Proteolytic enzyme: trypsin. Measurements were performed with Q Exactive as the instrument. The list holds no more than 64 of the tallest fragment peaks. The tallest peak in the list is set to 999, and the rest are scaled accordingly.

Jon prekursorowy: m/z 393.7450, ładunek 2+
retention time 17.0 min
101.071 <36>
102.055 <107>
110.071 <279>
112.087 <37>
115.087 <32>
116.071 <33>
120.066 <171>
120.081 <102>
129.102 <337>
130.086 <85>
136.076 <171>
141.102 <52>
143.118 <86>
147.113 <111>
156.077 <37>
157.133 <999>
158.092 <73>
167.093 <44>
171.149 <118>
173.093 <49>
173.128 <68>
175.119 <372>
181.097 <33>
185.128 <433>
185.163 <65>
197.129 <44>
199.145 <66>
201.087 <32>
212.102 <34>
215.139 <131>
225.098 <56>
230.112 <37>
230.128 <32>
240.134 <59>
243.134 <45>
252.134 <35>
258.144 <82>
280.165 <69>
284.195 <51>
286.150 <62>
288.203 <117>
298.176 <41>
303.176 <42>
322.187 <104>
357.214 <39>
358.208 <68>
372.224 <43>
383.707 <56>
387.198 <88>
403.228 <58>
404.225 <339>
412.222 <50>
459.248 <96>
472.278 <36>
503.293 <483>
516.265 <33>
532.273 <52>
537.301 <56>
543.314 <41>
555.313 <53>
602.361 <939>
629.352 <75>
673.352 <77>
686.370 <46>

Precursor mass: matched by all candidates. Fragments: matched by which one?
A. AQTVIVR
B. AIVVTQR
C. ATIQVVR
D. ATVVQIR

Answer: B
b and y ion matches: 1 for A, 7 for B, 2 for C and 3 for D.

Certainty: 99%
What each peak is: 101.071 (imm(Q)), 112.087 (imm(R-NH3)), 157.133 (a2), 158.092 (y1-NH3), 171.149 (int VV-CO), 175.119 (y1), 185.128 (b2), 199.145 (int VV), 212.102 (int TQ-H2O), 230.112 (int TQ), 284.195 (b3), 286.150 (y2-NH3), 303.176 (y2), 387.198 (y3-NH3), 404.225 (y3), 503.293 (y4), 602.361 (y5)